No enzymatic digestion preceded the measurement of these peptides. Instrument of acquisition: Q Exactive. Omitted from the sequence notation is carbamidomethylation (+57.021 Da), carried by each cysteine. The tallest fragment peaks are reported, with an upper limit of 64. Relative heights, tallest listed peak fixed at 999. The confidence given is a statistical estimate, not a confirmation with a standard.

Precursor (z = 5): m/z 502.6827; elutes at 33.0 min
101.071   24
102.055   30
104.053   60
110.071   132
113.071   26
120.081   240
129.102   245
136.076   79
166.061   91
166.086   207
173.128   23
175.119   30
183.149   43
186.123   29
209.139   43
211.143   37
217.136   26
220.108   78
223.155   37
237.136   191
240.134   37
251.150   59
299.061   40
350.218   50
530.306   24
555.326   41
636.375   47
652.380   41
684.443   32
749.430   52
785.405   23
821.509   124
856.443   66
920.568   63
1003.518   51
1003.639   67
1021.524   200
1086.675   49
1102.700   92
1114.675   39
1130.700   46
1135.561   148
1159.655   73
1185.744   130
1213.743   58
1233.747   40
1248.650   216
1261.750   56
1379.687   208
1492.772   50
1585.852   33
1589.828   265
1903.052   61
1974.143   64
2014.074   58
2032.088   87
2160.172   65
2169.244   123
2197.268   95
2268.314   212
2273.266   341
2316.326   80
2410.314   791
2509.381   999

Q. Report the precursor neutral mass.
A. Mass (neutral) 2508.377 Da, computed as (m/z − 1.00728) × 5.

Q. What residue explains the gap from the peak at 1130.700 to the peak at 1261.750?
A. Gap 131.050: methionine (M), residue mass 131.040.

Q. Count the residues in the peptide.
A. 22 residues in total.

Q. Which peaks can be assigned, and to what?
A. 166.086: y1 +F, 1021.524: y9, 1135.561: y10 +N, 1248.650: y11 +L, 1379.687: y12 +M, 1492.772: y13 +L, 1589.828: y14 +P, 1903.052: y17 +KGK, 2032.088: y18 +E, 2160.172: y19 +K, 2410.314: y21 +HL, 237.136: b2 +VH, 350.218: b3 +L, 920.568: b8, 1130.700: b10 +PL, 1261.750: b11 +M, 2273.266: b20, 1003.518: y9-H2O, 2014.074: y18-H2O, 209.139: a2, 1102.700: a10, 1233.747: a11, 2509.381: precursor, 183.149: int(PL-CO), 186.123: int(KG), 211.143: int(PL), 223.155: int(HL-CO), 251.150: int(HL), 102.055: E immonium, 104.053: M immonium, 110.071: H immonium, 120.081: F immonium

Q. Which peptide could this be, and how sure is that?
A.
* VHLKEKGKPLMLNPRTNKGMAF	99%